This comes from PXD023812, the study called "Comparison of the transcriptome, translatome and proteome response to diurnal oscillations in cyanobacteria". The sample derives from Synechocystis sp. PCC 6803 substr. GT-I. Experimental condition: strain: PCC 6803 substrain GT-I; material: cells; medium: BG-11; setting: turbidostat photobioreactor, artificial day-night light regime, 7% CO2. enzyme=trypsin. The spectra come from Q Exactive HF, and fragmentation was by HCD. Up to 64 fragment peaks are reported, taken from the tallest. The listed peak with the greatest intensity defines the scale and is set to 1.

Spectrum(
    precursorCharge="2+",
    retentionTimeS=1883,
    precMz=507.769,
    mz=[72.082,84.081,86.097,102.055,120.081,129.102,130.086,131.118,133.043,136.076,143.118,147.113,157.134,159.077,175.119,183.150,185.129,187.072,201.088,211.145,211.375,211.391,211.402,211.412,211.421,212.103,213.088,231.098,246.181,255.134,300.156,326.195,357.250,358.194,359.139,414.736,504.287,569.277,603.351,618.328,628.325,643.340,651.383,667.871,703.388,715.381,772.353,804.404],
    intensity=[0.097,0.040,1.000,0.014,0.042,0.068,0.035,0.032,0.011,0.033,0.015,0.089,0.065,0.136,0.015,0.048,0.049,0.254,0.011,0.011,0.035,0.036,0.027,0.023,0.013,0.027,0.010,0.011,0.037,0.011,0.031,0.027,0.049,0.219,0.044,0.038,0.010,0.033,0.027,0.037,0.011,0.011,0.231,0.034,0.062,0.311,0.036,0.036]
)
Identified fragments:
147.11: y1
357.25: y3
504.29: y4
618.33: y5
715.38: y6
358.19: y6^2
414.74: y7^2
187.07: b2
300.16: b3
129.10: y1-H2O
130.09: y1-NH3
651.38: y6-CH4SO
326.20: y6-CH4SO^2
159.08: a2
157.13: internal AL-CO
183.15: internal LP-CO
185.13: internal AL
211.15: internal LP
212.10: internal PN
359.14: internal PNM[Oxidation]
569.28: internal PNM[Oxidation]PI
84.08: Imm-K-NH3
86.10: Imm-L/I
Assignment: DALPNM[Oxidation]PIK
ID confidence: firm
Modified residues: oxidation on M6 | Molecular formula: C44H75N11O14S | Theoretical neutral mass: 1013.5216 Da | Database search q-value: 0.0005 | Source protein: Large ribosomal subunit protein uL14 (rplN, P73310) | Protein positions: 45-53 | Species: Synechocystis sp. | Measured neutral mass: 1013.523 Da